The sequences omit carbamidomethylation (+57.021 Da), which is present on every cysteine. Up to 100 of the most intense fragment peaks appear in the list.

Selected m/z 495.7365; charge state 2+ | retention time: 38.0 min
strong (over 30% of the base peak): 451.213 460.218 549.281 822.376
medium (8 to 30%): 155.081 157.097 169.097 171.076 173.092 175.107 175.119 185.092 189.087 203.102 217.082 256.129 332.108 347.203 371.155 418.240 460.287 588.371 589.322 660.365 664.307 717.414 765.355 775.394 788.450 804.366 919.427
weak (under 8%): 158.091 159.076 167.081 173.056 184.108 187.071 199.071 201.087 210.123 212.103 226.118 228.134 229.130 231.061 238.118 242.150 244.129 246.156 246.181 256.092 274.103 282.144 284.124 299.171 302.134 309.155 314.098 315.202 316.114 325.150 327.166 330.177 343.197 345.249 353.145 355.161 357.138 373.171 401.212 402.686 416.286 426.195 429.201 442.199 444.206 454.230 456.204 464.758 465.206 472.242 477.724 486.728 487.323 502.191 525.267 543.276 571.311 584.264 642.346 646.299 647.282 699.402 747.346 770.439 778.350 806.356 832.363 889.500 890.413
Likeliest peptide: APGTDMATAR (prob. 0.99)
Modifications: none
Molecular formula: C39H67N13O15S
Theoretical neutral mass: 989.4600 Da
Mass error: -1.6 ppm
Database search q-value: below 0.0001
Residues the ladder does not order: none
Matched peaks: 175.12 is y1 +R, 246.16 is y2 +A, 347.20 is y3 +T, 418.24 is y4 +A, 549.28 is y5 +M, 664.31 is y6 +D, 765.36 is y7 +T, 822.38 is y8 +G, 919.43 is y9 +P, 460.22 is y9++, 169.10 is b2 +AP, 226.12 is b3 +G, 327.17 is b4 +T, 158.09 is y1-NH3, 229.13 is y2-NH3, 330.18 is y3-NH3, 401.21 is y4-NH3, 646.30 is y6-H2O, 647.28 is y6-NH3, 747.35 is y7-H2O, 804.37 is y8-H2O, 402.69 is y8-H2O++, 451.21 is y9-H2O++, 309.16 is b4-H2O, 299.17 is a4, 486.73 is parent-H2O++, 155.08 is int(PG), 159.08 is int(GT), 173.09 is int(AT), 189.09 is int(TD-CO), 199.07 is int(TD-H2O), 217.08 is int(TD), 238.12 is int(PGT-H2O), 244.13 is int(ATA), 256.09 is int(GTD-H2O), 256.13 is int(PGT), 274.10 is int(GTD), 371.16 is int(PGTD)
Probable co-eluting peptide: TTAETAAVVK, charge 2, m/z 495.78; its peaks: 203.10 is b2, 246.18 is y2, 345.25 is y3, 416.29 is y4, 487.32 is y5, 588.37 is y6, 717.41 is y7, 788.45 is y8, 889.50 is y9

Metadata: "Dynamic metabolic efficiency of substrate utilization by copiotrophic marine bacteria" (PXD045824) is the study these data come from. Species listed for the study: Alteromonas macleodii and Ruegeria pomeroyi DSS-3. Two copiotrophic marine bacteria, Ruegeria pomeroyi DSS-3 and Alteromonas macleodii MIT1002, were grown in batch culture on glucose, acetate, or both at equal carbon equivalents. Growth, uptake, respiration and gene and protein expression were followed through the growth cycle to understand determinants of bacterial growth and carbon use efficiency. Proteomes of biological triplicates were measured by label-free LC-MS/MS. Recorded for this sample: strain: DSS-3; material: cells; medium: acetate. The proteins underwent trypsin digestion. Spectrometer: Orbitrap Fusion.